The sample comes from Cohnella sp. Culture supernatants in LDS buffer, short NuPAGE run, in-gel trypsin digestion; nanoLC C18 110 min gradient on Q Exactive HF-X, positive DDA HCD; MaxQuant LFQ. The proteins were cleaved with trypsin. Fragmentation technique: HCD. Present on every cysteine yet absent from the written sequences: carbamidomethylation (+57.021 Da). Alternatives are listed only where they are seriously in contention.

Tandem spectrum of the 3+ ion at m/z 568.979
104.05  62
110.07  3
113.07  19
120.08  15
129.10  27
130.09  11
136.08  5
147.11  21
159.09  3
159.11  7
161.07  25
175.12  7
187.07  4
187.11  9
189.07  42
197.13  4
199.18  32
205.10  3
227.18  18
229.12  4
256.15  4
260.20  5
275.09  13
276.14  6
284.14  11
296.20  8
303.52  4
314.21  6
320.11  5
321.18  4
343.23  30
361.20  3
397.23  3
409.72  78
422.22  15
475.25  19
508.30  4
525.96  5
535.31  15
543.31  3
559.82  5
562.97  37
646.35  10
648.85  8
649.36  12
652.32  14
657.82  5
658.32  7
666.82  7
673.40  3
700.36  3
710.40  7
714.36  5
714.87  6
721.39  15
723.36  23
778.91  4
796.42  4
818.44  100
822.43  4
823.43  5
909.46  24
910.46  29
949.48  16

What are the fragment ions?
| m/z | ion |
|---|---|
| 120.08 | Imm-F |
| 129.10 | y1-H2O+ |
| 130.09 | y1-NH3+ |
| 147.11 | y1+ |
| 187.07 | b2+ |
| 260.20 | y2+ |
| 508.30 | y8++ |
| 525.96 | y13+++ |
| 562.97 | prec-H2O+++ |
| 646.35 | y10++ |
| 657.82 | b11-H2O++ |
| 658.32 | b11-NH3++ |
| 666.82 | b11++ |
| 710.40 | y11++ |
| 714.36 | b12-H2O++ |
| 714.87 | b12-H2O++ isotope |

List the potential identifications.
EGVKFEDRIEEILK - 0.99